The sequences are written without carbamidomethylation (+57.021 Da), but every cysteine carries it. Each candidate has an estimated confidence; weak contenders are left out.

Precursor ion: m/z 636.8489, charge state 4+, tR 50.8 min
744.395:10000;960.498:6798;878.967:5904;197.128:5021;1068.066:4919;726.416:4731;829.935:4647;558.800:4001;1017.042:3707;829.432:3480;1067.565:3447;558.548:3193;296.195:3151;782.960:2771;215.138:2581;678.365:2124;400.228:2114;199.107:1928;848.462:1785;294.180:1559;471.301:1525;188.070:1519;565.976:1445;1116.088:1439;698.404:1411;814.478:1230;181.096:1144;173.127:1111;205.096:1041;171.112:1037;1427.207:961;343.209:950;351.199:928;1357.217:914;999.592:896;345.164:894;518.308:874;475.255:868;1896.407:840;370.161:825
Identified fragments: y3 = 343.209, y4 = 471.301, y6++ = 351.199, y7 = 814.478, y14++ = 829.432, y15++ = 878.967, y16++ = 960.498, y17++ = 1017.042, y17+++ = 678.365, y18++ = 1067.565, y19++ = 1116.088, y19+++ = 744.395, y19++++ = 558.548, b2 = 215.138, b2-H2O = 197.128, b3-H2O = 296.195, int PT-CO = 171.112, int PT-H2O = 181.096, int PT = 199.107, int PTLY = 475.255, y19++++ 13C = 558.800, y14++ 13C = 829.935, y18++ 13C = 1068.066
Peptide: ITVPTLYVWSDRDIAITEKPAR 0.99
Mods: none | Monoisotopic mass: 2543.3748 Da | Precursor mass error: -3.3 ppm | Bonds covered: 11 of 21 | Taxon: Mycolicibacterium smegmatis | Stretches of unproven order: I1-T2, W9-A15, T17-E18, P20-R22

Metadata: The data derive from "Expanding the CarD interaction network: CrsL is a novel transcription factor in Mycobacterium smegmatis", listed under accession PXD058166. The sample was obtained from Mycolicibacterium smegmatis. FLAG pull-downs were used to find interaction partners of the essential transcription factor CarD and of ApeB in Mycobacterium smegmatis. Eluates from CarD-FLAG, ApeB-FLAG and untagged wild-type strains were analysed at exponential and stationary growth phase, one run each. Sample details: material: cells; genotype: ApeB-FLAG; treatment: anhydrotetracycline induction; dose: 10 ng/mL anhydrotetracycline; time: stationary phase (24 h); medium: Middlebrook 7H9 with 0.2% glycerol and 0.05% Tween 80; extract: anti-FLAG immunoprecipitation eluate. Proteolytic enzyme: trypsin. Instrument and fragmentation method: Orbitrap Fusion Lumos, HCD.